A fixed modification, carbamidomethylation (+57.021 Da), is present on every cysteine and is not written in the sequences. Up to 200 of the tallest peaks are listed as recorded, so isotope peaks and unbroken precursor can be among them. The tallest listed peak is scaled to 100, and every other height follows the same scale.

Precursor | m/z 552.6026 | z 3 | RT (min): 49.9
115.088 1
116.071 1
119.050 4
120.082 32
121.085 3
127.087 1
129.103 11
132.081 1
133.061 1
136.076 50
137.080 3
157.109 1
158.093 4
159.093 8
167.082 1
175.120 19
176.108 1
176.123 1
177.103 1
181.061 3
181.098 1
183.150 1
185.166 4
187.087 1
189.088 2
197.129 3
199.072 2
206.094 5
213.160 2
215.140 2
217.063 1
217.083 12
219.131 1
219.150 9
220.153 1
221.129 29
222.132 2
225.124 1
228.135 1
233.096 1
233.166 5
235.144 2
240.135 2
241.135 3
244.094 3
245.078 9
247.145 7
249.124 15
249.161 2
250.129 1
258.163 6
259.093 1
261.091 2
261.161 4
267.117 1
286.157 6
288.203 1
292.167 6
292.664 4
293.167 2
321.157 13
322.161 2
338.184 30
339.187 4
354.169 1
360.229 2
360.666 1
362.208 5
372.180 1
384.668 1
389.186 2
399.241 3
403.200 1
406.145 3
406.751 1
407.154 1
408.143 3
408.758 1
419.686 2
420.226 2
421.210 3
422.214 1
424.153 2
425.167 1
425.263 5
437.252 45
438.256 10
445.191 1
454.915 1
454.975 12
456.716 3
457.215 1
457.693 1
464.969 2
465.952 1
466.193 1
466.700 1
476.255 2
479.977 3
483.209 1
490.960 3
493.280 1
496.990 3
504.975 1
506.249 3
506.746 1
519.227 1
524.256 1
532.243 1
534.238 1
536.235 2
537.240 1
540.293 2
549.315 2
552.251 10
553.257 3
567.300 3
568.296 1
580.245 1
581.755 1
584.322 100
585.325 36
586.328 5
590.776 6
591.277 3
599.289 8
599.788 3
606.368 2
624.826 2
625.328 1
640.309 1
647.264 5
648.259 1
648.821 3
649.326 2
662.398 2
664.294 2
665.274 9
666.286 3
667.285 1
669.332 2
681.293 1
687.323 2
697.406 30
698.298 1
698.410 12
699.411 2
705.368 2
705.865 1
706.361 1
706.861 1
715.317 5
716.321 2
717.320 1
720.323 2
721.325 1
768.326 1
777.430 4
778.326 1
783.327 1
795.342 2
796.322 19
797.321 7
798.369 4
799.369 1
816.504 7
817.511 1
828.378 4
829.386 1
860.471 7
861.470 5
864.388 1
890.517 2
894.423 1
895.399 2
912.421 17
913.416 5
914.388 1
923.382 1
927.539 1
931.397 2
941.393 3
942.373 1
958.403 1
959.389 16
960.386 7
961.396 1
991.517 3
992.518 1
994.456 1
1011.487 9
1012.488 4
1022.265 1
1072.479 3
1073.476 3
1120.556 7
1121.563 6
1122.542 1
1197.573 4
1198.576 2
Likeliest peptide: DQ(deam)YKEMYLFVYR 99%
Formula: C78H110N16O22S
Theoretical neutral mass: 1654.7701 Da
Source protein: Deoxyribonuclease-1-like 2 (DNASE1L2, Q92874)
Protein positions: 95-106
Organism: Homo sapiens
Measured neutral mass: 1654.786 Da
Peak assignments:
- y1, 175.120
- y2, 338.184
- y3, 437.252
- y3(2+), 219.131
- y4, 584.322
- y4(2+), 292.664
- y5, 697.406
- y6, 860.471
- y7, 991.517
- y8, 1120.556
- y9(2+), 624.826
- b2, 245.078
- b3, 408.143
- b4, 536.235
- b5, 665.274
- b6, 796.322
- b7, 959.389
- b8, 1072.479
- y1-H2O, 157.109
- y1-NH3, 158.093
- y2-NH3, 321.157
- y3-NH3, 420.226
- y4-NH3, 567.300
- b5-NH3, 648.259
- a2, 217.083
- a6, 768.326
- a7, 931.397
- internal FV-CO, 219.150
- internal EM-CO, 233.096
- internal LF-CO, 233.166
- internal FV, 247.145
- internal EM, 261.091
- internal LF, 261.161
- internal YK, 292.167
- internal LFV, 360.229
- internal KEM, 389.186
- internal EMY-H2O, 406.145
- internal Q(deam)YK, 421.210
- internal EMY, 424.153
- internal EMYL, 537.240
- internal YKEM, 552.251
- F immonium, 120.082
- Y immonium, 136.076
- F immonium isotope, 121.085
- Y immonium isotope, 137.080
- y1 isotope, 176.123
- internal FV-CO isotope, 220.153
- y4(2+) isotope, 293.167
- y2-NH3 isotope, 322.161
- y2 isotope, 339.187
- internal Q(deam)YK isotope, 422.214
- y3 isotope, 438.256
- internal YKEM isotope, 553.257
- y4 isotope, 585.325
- y4 2nd isotope, 586.328
- y9(2+) isotope, 625.328
- y5 isotope, 698.410
- y5 2nd isotope, 699.411
- b6 isotope, 797.321
- y6 isotope, 861.470
- b7 isotope, 960.386
- b7 2nd isotope, 961.396
- y7 isotope, 992.518
- b8 isotope, 1073.476
- y8 isotope, 1121.563

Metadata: The sample under study is from Homo sapiens. Enzyme used for proteolysis: trypsin. Peptides were fragmented with HCD.